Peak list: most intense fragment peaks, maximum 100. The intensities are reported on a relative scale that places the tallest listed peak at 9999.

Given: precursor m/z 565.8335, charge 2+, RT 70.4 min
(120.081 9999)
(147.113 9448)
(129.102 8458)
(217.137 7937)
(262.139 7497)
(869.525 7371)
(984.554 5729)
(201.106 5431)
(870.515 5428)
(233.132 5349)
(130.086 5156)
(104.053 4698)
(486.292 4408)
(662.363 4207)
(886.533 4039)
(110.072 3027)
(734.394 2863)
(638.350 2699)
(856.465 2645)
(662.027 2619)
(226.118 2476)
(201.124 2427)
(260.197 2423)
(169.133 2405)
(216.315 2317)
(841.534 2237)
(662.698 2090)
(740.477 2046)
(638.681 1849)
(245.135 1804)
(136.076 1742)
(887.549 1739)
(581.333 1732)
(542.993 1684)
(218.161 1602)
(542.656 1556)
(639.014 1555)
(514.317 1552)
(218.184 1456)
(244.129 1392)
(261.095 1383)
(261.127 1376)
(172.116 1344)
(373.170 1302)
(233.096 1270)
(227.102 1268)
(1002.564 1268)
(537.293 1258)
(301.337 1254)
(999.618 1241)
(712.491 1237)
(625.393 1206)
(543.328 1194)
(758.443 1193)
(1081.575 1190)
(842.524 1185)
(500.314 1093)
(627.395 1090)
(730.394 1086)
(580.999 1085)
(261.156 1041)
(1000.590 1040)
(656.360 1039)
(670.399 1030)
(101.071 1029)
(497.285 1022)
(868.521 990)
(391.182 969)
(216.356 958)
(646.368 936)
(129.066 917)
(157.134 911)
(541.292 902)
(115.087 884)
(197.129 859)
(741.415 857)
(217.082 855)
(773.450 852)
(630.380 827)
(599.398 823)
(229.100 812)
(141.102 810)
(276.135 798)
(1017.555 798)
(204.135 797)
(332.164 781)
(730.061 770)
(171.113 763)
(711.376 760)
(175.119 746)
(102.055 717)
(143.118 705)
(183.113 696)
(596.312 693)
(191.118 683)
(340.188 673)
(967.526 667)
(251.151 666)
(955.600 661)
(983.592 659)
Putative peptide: MILRLLEDK, almost certain, 99%
PTMs: none | Monoisotopic mass: 1129.6529 Da | Matched intensity: 39% | Cleavages seen: 8 of 8 | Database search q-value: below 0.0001 | Measured neutral mass: 1129.652 Da | Stretches of unproven order: none
Peaks accounted for: 147.113 [y1]; 262.139 [y2]; 391.182 [y3]; 773.450 [y6]; 886.533 [y7]; 999.618 [y8]; 500.314 [y8²⁺]; 245.135 [b2]; 514.317 [b4]; 627.395 [b5]; 740.477 [b6]; 869.525 [b7]; 984.554 [b8]; 129.102 [y1-H2O]; 130.086 [y1-NH3]; 244.129 [y2-H2O]; 373.170 [y3-H2O]; 868.521 [y7-H2O]; 497.285 [b4-NH3]; 967.526 [b8-NH3]; 217.137 [a2]; 712.491 [a6]; 841.534 [a7]; 102.055 [imm E]; 104.053 [imm M]

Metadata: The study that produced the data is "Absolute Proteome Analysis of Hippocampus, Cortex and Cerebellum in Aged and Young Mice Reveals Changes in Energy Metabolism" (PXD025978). Material from Mus musculus was analysed. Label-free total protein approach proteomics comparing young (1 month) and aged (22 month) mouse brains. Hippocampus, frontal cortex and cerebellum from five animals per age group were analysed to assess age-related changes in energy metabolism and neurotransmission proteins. The sample: strain: C57BL/10J; extract: SDS lysate, MED FASP LysC and trypsin digest. Cleavage enzyme: trypsin. MS/MS on Q Exactive HF, fragmentation by HCD.